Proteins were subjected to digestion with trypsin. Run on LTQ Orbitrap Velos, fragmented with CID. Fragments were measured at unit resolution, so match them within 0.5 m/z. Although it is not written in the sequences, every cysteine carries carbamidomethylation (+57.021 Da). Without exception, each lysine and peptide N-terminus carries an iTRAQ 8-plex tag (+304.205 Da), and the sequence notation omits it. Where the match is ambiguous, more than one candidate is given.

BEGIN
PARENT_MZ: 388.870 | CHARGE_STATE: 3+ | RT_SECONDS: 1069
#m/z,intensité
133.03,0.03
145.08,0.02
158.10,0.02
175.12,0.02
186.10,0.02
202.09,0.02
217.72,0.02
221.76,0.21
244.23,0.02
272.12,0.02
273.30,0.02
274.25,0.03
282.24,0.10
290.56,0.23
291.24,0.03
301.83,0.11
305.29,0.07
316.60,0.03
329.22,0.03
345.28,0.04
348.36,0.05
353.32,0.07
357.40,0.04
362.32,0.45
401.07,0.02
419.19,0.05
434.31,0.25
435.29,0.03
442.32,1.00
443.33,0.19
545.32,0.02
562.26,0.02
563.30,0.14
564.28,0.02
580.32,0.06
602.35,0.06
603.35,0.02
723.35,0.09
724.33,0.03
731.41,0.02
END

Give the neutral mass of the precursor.
First m/z − 1.00728, then × 3: 1163.588 Da.

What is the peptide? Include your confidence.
{"EECPAVR": 0.99}

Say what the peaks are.
158.10 y1-NH3, 175.12 y1, 221.76 y4 2+, 274.25 y2, 282.24 b2 2+, 301.83 y5 2+, 345.28 y3, 362.32 b3 2+, 434.31 b1, 435.29 b1 isotope, 442.32 y4, 443.33 y4 isotope, 563.30 b2, 564.28 b2 isotope, 602.35 y5, 603.35 y5 isotope, 723.35 b3, 724.33 b3 isotope, 731.41 y6

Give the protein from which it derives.
Protein disulfide-isomerase (P4hb, P04785, Rattus norvegicus), residues 312 to 318.

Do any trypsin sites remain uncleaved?
No missed sites.

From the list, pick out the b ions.
b1, b2 and b3.